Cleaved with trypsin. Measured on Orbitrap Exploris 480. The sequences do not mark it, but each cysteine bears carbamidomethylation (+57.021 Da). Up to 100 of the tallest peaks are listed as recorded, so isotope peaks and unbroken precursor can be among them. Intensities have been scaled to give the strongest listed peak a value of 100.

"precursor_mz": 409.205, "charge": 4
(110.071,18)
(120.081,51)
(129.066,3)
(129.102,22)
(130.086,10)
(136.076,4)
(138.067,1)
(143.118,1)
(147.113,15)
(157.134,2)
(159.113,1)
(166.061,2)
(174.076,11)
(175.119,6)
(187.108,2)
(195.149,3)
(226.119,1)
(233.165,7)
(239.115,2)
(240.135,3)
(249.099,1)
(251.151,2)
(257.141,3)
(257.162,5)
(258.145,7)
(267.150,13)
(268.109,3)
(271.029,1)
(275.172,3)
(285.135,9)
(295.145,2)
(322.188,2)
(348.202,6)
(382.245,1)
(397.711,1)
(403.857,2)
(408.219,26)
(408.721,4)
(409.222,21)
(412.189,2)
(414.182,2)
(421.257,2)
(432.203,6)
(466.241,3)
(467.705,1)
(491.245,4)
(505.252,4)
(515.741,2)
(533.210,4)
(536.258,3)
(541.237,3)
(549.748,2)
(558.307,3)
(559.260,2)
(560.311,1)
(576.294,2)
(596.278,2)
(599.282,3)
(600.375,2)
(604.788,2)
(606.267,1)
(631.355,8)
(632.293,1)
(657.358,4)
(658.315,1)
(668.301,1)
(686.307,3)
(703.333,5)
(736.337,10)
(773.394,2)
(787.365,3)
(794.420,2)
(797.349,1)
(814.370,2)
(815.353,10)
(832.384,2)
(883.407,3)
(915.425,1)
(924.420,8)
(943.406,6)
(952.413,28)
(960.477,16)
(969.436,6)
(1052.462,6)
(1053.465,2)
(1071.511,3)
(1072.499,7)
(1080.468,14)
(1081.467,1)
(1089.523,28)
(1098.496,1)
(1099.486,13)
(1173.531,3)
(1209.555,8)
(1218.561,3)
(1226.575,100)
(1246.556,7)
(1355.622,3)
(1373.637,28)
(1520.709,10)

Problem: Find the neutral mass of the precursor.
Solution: 1632.791 Da, where the mass equals 4 times (m/z − 1.00728).

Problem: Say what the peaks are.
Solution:
m/z 110.071: immonium H
m/z 120.081: immonium F
m/z 129.102: y1-H2O
m/z 130.086: y1-NH3
m/z 147.113: y1
m/z 233.165: a2
m/z 257.141: internal-FH-CO
m/z 257.162: y2-H2O
m/z 258.145: y2-NH3
m/z 267.150: internal-FF-CO
m/z 275.172: y2
m/z 285.135: internal-FH
m/z 295.145: internal-FF
m/z 432.203: internal-FFH
m/z 466.241: b7^2
m/z 491.245: y4
m/z 536.258: y9-H2O^2
m/z 604.788: y10-H2O^2
m/z 606.267: y5
m/z 686.307: y6-NH3
m/z 703.333: y6
m/z 960.477: y8
m/z 1071.511: y9-H2O
m/z 1072.499: y9-NH3
m/z 1089.523: y9
m/z 1209.555: y10-NH3
m/z 1226.575: y10
m/z 1355.622: y11-H2O
m/z 1373.637: y11
m/z 1520.709: y12

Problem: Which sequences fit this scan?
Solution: LFFHETRPDSEQK
Estimated confidence: very high
Competing matches: -

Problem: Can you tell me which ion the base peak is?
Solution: m/z: 1226.575 | Ion: y10 | Description: the last 10 residues (HETRPDSEQK), charge 1+

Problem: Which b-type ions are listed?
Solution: b7.

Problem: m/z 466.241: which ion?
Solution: Ion: b7^2. m/z: 466.241. Corresponds to the first 7 residues (LFFHETR), charge 2+.